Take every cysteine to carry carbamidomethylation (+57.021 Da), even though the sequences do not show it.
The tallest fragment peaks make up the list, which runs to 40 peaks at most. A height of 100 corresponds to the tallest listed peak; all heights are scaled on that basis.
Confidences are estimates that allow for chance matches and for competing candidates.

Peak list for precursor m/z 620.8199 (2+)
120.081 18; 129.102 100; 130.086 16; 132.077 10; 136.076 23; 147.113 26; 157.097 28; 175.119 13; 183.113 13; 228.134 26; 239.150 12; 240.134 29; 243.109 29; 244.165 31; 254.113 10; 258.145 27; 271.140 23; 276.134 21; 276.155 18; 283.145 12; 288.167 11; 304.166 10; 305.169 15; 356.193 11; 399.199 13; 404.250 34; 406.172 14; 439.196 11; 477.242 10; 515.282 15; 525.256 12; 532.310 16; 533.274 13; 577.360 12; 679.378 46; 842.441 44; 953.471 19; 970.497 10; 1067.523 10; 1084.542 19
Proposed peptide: (carb)-LNQYFQKEK
Match confidence: 0.99
Formula: C56H85N15O17; Calculated mass: 1239.6248 Da; Backbone bonds with an ion: 8 of 8; Order not fixed by the main ion series: none
Peak annotations: 120.081 -> Imm-F, 129.102 -> a1, 130.086 -> y1-17, 136.076 -> Imm-Y, 147.113 -> y1, 157.097 -> b1, 243.109 -> internal-NQ, 254.113 -> b2-17, 258.145 -> y2-18, 271.140 -> b2, 276.134 -> internal-FQ, 276.155 -> y2, 399.199 -> b3, 404.250 -> y3, 406.172 -> internal-NQY, 439.196 -> internal-QYF, 477.242 -> y7-17^2, 515.282 -> y4-17, 532.310 -> y4, 533.274 -> internal-FQKE, 679.378 -> y5, 842.441 -> y6, 953.471 -> y7-17, 970.497 -> y7, 1067.523 -> y8-17, 1084.542 -> y8

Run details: Source species: Homo sapiens. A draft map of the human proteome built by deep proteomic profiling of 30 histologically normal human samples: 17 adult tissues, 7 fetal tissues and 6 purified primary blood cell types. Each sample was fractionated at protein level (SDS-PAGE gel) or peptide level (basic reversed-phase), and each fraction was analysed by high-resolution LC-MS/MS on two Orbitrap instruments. Sample details: clinical group: histologically normal; time: fetal; material: ovary; extract: basic reversed-phase peptide fractionation; method: basic reversed-phase fractionation, LTQ Orbitrap Elite; fraction: 23. Digested with trypsin. Fragmented by HCD.